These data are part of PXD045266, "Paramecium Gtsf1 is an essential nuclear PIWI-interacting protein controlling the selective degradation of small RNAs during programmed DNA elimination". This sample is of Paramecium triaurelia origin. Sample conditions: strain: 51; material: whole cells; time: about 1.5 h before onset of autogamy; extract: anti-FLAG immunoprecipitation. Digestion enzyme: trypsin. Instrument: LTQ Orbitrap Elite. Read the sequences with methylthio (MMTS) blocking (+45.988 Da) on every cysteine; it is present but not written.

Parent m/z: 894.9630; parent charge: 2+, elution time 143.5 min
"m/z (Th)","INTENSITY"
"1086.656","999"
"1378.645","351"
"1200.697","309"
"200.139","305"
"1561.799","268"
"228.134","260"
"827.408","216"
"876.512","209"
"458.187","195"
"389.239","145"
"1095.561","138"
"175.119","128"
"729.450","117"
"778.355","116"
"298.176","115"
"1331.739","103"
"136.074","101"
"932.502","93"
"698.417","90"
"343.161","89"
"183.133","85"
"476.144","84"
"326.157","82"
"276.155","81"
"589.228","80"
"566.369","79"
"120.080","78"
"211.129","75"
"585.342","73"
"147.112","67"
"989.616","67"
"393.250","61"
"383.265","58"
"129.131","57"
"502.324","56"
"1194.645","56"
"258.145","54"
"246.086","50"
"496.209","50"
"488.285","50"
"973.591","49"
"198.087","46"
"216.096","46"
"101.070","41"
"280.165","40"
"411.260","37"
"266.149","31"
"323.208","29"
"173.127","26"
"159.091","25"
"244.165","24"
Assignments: 147.112 [y1 +K], 276.155 [y2 +E], 389.239 [y3 +I], 502.324 [y4 +I], 729.450 [y6 +NL], 876.512 [y7 +F], 1086.656 [y9 +PL], 1200.697 [y10 +N], 1331.739 [y11 +M], 1561.799 [y13 +DD], 228.134 [b2 +NL], 343.161 [b3 +D], 458.187 [b4 +D], 589.228 [b5 +M], 258.145 [y2-H2O], 200.139 [a2], 476.144 [DDMN internal], 488.285 [LFNL internal], 585.342 [PLFNL internal], 120.080 [F immonium]
First choice: NLDDMNPLFNLIIEK
Conf.: 99%
Close rivals: none
PTMs: none | Chemical formula: C80H129N19O25S | Bond coverage: 11 of 14 | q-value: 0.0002 | Precursor neutral mass: 1787.911 Da